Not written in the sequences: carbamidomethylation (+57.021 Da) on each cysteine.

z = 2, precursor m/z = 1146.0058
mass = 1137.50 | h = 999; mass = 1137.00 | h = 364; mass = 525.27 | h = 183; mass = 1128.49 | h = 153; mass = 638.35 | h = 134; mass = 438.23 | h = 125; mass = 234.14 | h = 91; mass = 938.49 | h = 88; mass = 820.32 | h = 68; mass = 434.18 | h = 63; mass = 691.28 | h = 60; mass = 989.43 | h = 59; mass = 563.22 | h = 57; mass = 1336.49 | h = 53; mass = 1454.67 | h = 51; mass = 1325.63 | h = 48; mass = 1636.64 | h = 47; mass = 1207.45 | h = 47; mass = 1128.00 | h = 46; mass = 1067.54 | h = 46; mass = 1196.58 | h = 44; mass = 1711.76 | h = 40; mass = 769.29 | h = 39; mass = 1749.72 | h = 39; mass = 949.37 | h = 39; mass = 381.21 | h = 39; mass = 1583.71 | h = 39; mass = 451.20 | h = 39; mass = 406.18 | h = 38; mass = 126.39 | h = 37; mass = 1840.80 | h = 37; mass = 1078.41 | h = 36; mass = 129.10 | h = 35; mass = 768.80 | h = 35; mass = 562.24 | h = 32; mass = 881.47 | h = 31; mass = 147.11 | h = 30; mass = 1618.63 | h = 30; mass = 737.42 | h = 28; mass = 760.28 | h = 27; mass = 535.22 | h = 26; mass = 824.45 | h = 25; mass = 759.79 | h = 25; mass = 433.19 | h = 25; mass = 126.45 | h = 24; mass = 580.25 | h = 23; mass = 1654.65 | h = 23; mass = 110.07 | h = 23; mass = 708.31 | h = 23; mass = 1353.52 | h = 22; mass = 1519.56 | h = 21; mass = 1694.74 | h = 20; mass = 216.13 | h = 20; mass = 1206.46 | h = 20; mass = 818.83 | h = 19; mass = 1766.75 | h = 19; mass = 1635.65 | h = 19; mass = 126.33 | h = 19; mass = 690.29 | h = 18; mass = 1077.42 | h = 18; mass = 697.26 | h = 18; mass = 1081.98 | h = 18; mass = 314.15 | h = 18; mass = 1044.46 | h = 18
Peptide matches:
* QGQHQ[Deamidated]QEEEEEGGSVLSGFSK - 99%
PTMs: deamidation on Q5
Share of listed intensity explained: 88%
Bonds covered: 19 of 20
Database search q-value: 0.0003
Measured neutral mass: 2289.997 Da
Order not fixed by the main ion series: G2-Q3
Peak labels: {"110.07": "immonium H", "129.10": "y1-H2O", "147.11": "y1", "216.13": "y2-H2O", "234.14": "y2", "314.15": "b3", "381.21": "y3", "433.19": "b4-H2O", "434.18": "b4-NH3", "438.23": "y4", "451.20": "b4", "525.27": "y5", "562.24": "b5-H2O", "563.22": "b5-NH3", "580.25": "b5", "638.35": "y6", "690.29": "b6-H2O", "691.28": "b6-NH3", "697.26": "b12-NH3++", "708.31": "b6", "737.42": "y7", "768.80": "b14-H2O++", "769.29": "b14-NH3++", "818.83": "b15-NH3++", "820.32": "b7-NH3", "824.45": "y8", "881.47": "y9", "938.49": "y10", "949.37": "b8-NH3", "989.43": "y18++", "1044.46": "y19-H2O++", "1067.54": "y11", "1077.42": "b9-H2O", "1078.41": "b9-NH3", "1081.98": "y20++", "1137.00": "precursor-H2O++", "1137.50": "precursor-NH3++", "1196.58": "y12", "1206.46": "b10-H2O", "1207.45": "b10-NH3", "1325.63": "y13", "1336.49": "b11-NH3", "1353.52": "b11", "1454.67": "y14", "1583.71": "y15", "1635.65": "b15-H2O", "1636.64": "b15-NH3", "1694.74": "y16-NH3", "1711.76": "y16", "1749.72": "b16-NH3", "1766.75": "b16", "1840.80": "y17"}

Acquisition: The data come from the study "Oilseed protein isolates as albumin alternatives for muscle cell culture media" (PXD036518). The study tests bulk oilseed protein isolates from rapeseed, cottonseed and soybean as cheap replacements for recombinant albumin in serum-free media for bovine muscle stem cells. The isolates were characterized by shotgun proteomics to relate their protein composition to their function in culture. Sample conditions: organism: Glycine max; material: soybean protein isolate; extract: alkaline extraction, acid precipitation, soluble at pH 7.2, ultrafiltration 3 kDa. Digestion: trypsin. MS/MS on Orbitrap Exploris 480, fragmentation by HCD.